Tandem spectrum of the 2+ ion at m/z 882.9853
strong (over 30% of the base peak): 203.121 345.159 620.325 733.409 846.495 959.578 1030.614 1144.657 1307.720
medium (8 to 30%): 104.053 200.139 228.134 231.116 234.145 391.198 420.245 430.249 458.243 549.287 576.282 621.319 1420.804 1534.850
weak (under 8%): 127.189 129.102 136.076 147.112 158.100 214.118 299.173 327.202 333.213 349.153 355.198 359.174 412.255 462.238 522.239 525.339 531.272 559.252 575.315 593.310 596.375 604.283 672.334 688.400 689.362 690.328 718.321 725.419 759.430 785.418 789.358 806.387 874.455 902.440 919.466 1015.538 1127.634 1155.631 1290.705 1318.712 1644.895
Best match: MVNLYNALLLAESVSK (prob. 0.99)
Formula: C79H133N19O24S | Calculated mass: 1763.9492 Da | Matched intensity: 89% | Neutral mass: 1763.956 Da | Order not shown by the fragments: M1-V2
Peak annotations: 104.053 -> imm M, 129.102 -> y1-H2O, 136.076 -> imm Y, 147.112 -> y1, 200.139 -> int(NL-CO), 203.121 -> a2, 214.118 -> int(VN), 228.134 -> int(NL), 231.116 -> b2, 234.145 -> y2, 299.173 -> int(NAL), 327.202 -> int(VNL), 333.213 -> y3, 345.159 -> b3, 349.153 -> int(YNA), 391.198 -> int(NLY), 412.255 -> int(NALL), 420.245 -> y4, 430.249 -> a4, 458.243 -> b4, 462.238 -> int(LYNA), 531.272 -> y5-H2O, 549.287 -> y5, 604.283 -> b5-NH3, 620.325 -> y6, 718.321 -> b6-NH3, 733.409 -> y7, 789.358 -> b7-NH3, 806.387 -> b7, 846.495 -> y8, 902.440 -> b8-NH3, 919.466 -> b8, 959.578 -> y9, 1015.538 -> b9-NH3, 1030.614 -> y10, 1127.634 -> b10-H2O, 1144.657 -> y11, 1290.705 -> y12-NH3, 1307.720 -> y12, 1420.804 -> y13, 1534.850 -> y14

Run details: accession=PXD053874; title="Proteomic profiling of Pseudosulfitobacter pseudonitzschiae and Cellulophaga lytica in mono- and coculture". The study covers Cellulophaga lytica and Pseudosulfitobacter pseudonitzschiae. Sample details: material: cells from agar colonies; medium: RMAR agar (1.2% agar). Digestion protease: trypsin. Instrument: Orbitrap Exploris 480, HCD.